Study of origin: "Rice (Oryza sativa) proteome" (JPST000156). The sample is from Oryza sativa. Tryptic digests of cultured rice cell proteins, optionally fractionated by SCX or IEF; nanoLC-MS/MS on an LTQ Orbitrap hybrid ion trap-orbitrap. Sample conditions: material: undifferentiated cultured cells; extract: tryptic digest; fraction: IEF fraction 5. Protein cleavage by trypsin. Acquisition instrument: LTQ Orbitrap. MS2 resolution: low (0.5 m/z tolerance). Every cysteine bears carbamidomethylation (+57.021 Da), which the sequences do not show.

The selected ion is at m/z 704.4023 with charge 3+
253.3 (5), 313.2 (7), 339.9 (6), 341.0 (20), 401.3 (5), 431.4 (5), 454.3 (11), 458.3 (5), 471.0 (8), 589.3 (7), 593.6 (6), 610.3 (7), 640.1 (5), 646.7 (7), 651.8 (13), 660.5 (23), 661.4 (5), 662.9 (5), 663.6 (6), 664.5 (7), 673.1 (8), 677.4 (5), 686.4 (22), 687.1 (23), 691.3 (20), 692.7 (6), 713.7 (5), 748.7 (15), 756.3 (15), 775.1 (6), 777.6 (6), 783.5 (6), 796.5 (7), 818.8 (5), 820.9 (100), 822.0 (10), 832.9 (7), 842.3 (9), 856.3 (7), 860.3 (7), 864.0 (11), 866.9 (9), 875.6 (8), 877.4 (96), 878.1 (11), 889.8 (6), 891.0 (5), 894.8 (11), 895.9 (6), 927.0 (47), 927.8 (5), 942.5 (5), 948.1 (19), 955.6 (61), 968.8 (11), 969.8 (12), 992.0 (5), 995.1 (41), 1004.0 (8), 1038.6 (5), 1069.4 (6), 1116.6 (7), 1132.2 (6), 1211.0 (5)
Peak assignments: 968.8 [y8]; 820.9 [y14 2+]; 927.0 [y16 2+]; 955.6 [y17 2+]; 796.5 [b8]; 454.3 [b5-NH3]; 877.4 [b16 2+ or y15 2+]; 1004.0 [y18-NH3 2+ or y18-H2O 2+]
First choice: SNGVIPLDYALFRPLPPNK
Estimated confidence: highly likely
Close rivals: none
Modified residues: none
Calculated monoisotopic mass: 2110.1575 Da
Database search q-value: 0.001
Source protein: glucan endo-1,3-beta-D-glucosidase (LOC_Os03g12140, Q8H822)
Location: 208-226
Protein's organism: Oryza sativa
Neutral mass: 2110.185 Da
Order not fixed by the main ion series: S1-N2, V4-I5, P6-D8, Y9-L11, F12-K19